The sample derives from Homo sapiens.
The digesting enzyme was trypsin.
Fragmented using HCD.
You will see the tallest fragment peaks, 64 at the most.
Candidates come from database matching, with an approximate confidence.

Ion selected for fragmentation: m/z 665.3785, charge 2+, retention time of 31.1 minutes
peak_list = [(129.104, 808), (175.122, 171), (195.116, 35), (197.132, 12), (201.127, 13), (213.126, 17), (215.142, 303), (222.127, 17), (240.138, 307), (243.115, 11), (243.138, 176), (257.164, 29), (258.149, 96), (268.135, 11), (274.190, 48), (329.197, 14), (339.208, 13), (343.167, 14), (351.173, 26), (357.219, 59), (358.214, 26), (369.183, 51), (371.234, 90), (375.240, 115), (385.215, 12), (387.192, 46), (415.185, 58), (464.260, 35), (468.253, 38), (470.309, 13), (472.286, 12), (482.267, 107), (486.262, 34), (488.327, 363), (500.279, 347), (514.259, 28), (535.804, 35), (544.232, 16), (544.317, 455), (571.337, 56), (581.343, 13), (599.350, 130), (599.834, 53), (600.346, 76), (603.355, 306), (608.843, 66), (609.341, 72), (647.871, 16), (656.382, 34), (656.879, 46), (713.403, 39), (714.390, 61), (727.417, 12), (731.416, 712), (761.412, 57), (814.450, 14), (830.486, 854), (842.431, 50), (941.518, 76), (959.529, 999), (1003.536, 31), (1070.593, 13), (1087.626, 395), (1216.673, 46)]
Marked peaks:
  175.122 y1 +R
  274.190 y2 +V
  375.240 y3 +T
  488.327 y4 +L
  603.355 y5 +D
  731.416 y6 +Q
  830.486 y7 +V
  959.529 y8 +E
  1087.626 y9 +K
  544.317 y9^2+
  1216.673 y10 +E
  608.843 y10^2+
  243.138 b2 +LE
  371.234 b3 +K
  500.279 b4 +E
  599.350 b5 +V
  727.417 b6 +Q
  842.431 b7 +D
  257.164 y2-NH3
  358.214 y3-NH3
  713.403 y6-H2O
  714.390 y6-NH3
  941.518 y8-H2O
  1070.593 y9-NH3
  535.804 y9-NH3^2+
  599.834 y10-H2O^2+
  482.267 b4-H2O
  581.343 b5-H2O
  215.142 a2
  472.286 a4
  656.382 precursor-H2O^2+
  201.127 int TV
  240.138 int EK-H2O
  258.149 int EK
  339.208 int KEV-H2O
  343.167 int VQD
  357.219 int KEV
  369.183 int EKE-H2O
  387.192 int EKE
  486.262 int EKEV
  609.341 y10^2+ isotope
  656.879 precursor-H2O^2+ isotope
Matches:
1) LEKEVQDLTVR | 99%
PTMs: none
Formula: C57H100N16O20
Intensity explained: 83%
Protein's organism: Homo sapiens
Observed mass: 1328.742 Da